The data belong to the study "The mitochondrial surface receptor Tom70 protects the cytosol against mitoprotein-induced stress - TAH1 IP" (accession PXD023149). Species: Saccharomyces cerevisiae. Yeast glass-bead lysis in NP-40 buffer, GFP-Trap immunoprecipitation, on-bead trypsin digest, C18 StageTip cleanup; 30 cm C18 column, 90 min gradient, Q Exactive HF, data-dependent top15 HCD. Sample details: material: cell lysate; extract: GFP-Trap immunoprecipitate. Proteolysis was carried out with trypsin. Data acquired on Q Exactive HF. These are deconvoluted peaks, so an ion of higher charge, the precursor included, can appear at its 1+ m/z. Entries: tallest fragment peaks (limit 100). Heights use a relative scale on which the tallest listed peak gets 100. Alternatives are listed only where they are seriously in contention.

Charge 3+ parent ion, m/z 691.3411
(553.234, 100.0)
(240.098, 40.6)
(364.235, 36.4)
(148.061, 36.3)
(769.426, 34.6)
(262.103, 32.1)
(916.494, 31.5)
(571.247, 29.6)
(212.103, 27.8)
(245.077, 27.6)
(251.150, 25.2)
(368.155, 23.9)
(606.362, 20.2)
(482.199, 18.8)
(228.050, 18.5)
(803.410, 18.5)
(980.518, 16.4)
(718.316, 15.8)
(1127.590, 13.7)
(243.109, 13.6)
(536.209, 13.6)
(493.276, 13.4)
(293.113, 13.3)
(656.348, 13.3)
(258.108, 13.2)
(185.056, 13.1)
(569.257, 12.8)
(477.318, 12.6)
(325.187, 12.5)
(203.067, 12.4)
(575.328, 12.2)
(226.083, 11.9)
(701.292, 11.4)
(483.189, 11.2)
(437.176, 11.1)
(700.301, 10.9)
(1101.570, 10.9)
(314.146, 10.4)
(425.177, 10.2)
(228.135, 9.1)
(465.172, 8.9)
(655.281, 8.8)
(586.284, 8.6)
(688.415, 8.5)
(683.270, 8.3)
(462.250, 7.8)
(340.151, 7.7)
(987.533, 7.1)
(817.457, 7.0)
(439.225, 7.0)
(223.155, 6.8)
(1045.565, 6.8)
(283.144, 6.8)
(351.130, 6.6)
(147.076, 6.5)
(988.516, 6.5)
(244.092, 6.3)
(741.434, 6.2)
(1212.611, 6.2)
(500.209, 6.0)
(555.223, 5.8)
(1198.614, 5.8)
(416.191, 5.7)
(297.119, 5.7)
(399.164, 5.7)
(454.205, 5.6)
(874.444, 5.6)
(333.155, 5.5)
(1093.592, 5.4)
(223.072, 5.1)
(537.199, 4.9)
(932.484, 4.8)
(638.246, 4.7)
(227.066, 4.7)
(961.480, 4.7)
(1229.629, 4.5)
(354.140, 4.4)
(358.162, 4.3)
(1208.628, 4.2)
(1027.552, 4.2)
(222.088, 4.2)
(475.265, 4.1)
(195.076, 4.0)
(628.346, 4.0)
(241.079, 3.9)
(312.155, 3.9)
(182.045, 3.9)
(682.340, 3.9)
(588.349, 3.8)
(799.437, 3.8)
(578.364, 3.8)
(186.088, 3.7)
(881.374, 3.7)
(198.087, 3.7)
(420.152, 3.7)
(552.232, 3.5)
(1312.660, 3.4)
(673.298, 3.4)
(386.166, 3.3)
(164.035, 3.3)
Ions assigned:
- y1, 148.061
- b2-18, 240.098
- b2-17, 241.079
- y2-18, 244.092
- y2-17, 245.077
- b2, 258.108
- y2, 262.103
- int(QNA), 314.146
- int(LPN), 325.187
- int(NAF), 333.155
- y3-17, 358.162
- int(ILH), 364.235
- b3-18, 368.155
- b3, 386.166
- int(ILHL), 477.318
- b4-18, 482.199
- int(EILH), 493.276
- b4, 500.209
- b5-18, 553.234
- y5-17, 569.257
- b5, 571.247
- y5, 586.284
- y6-17, 682.340
- b6-18, 700.301
- b6-17, 701.292
- b6, 718.316
- b7, 881.374
- y8-17, 932.484
- y9-17, 1045.565
Candidate: EQQNAFYEILHLPNLNE (confidence 0.99)
Elemental formula: C93H138N24O30 | Theoretical neutral mass: 2071.0011 Da | Protein match: Immunoglobulin G-binding protein A (spa, P38507) | Location: 219-235 | Organism: Staphylococcus aureus | Observed mass: 2071.001 Da